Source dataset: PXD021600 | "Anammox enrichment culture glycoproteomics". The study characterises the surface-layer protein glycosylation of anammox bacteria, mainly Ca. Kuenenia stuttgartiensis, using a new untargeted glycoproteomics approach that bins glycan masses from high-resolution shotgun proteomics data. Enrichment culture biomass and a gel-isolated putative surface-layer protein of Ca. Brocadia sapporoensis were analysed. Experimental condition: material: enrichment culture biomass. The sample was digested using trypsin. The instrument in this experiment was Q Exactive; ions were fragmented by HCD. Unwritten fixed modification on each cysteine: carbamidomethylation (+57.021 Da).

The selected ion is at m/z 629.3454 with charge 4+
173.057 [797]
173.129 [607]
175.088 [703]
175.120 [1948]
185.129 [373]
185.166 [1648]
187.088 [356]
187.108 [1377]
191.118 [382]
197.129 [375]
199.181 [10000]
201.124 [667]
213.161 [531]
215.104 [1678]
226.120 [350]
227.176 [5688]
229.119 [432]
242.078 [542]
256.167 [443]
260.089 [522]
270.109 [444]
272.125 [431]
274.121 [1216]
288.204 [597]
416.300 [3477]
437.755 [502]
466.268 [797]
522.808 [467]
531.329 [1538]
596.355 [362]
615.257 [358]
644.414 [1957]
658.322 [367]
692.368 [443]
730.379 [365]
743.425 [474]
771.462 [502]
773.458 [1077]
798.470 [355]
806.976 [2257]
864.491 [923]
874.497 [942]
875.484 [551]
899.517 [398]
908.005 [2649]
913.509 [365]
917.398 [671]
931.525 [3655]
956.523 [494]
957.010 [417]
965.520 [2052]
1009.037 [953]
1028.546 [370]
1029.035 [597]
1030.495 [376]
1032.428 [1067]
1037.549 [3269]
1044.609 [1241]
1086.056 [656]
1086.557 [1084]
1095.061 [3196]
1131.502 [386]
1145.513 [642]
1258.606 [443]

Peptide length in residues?
23 residues in total.

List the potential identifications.
* LLVDGSDSDALRDILGTEIDKIR: 0.99

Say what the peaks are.
a(2) at 199.181; b(2) at 227.176; y(8) at 931.525; y(3) at 416.300; y(19)++ at 1037.549; y(20)++ at 1095.061; y(16)++ at 908.005; y(14)++ at 806.976; y(17)++ at 965.520; y(5) at 644.414; y(1) at 175.120; internal VD at 215.104; internal LV-CO at 185.166; y(4) at 531.329; internal VD-CO at 187.108; y(9) at 1044.609; y(20)-NH3++ at 1086.557; y(6) at 773.458; y(18)++ at 1009.037; y(7) at 874.497; y(15)++ at 864.491; internal DG at 173.057; y(8)++ at 466.268; internal DI-CO at 201.124; y(20)-H2O++ at 1086.056; y(2) at 288.204; y(19)-NH3++ at 1029.035; internal DGS-H2O at 242.078; internal LV at 213.161; internal DGS at 260.089; y(13)++ at 771.462; y(7)++ at 437.755; y(17)-H2O++ at 956.523; y(9)++ at 522.808; internal DI at 229.119; internal VDG at 272.125; y(17)-NH3++ at 957.010; internal AL at 185.129; y(19)-H2O++ at 1028.546; y(20)+++ at 730.379; y(8)-H2O at 913.509; y(14)-NH3++ at 798.470

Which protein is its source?
Flagellar motor rotation protein MotA (motA, Q1Q4Q9, Kuenenia stuttgartiensis), residues 116 to 138.

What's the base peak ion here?
The peak at m/z 199.181 is a(2): the first 2 residues (LL), charge 1+, minus CO.

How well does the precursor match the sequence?
Theoretical m/z = 629.3407, thus error = +7.5 ppm.

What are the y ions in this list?
y1, y2, y3, y4, y5, y6, y7, y8, y9, y13, y14, y15, y16, y17, y18, y19 and y20.